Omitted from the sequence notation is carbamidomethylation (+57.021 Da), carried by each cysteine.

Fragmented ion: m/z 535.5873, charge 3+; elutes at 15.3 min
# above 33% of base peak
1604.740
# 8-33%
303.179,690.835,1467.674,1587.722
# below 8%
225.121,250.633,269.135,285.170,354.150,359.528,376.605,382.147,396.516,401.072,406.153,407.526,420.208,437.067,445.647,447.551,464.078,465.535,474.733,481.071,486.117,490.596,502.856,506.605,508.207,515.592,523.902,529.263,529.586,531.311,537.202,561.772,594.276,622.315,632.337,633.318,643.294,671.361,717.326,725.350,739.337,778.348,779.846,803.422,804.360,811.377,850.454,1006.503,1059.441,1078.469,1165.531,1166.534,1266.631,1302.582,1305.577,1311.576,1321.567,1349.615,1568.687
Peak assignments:
303.18 y2
1166.53 y9
633.32 y10++
690.84 y11++
1467.67 y12
594.28 b10++
1302.58 b11
285.17 y2-H2O
474.73 y7-NH3++
725.35 y12-H2O++
508.21 b5-H2O
778.35 b7-H2O
529.59 prec-H2O+++
1604.74 prec
Sequence: HSN[Deamidated]VSNRYDLDQR (confidence 85%) or HSNVSN[Deamidated]RYDLDQR (confidence 10%)
Share of listed intensity explained: 59%
Backbone bonds with an ion: 6 of 12

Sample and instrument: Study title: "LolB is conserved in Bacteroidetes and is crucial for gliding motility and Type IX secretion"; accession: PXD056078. Organism: Flavobacterium johnsoniae. Digestion enzyme: trypsin. For these measurements the instrument was timsTOF Pro.